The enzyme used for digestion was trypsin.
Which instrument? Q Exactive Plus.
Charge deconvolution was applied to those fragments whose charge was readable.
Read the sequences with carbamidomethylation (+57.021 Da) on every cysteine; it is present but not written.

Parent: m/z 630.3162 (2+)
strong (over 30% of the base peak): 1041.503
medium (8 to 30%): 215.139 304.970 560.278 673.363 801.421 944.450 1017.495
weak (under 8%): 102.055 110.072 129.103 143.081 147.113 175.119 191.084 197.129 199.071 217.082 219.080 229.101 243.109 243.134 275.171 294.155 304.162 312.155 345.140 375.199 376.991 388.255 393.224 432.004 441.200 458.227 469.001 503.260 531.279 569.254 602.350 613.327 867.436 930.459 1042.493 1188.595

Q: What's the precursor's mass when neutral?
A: From (m/z − 1.00728) × 2 we get 1258.618 Da.

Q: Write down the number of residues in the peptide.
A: 11 residues in total.

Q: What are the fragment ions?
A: 102.055 is a1 | 175.119 is y1 | 215.139 is a2 | 243.134 is b2 | 304.162 is y2 | 312.155 is b3-H2O | 345.140 is internal-SEQ | 375.199 is y3 | 441.200 is b4-H2O | 458.227 is internal-LSEQ | 503.260 is y4 | 560.278 is y5 | 569.254 is b5-H2O | 673.363 is y6 | 801.421 is y7 | 930.459 is y8 | 1017.495 is y9

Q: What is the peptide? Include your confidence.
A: ELSEQLGQAER
Reliability: near certain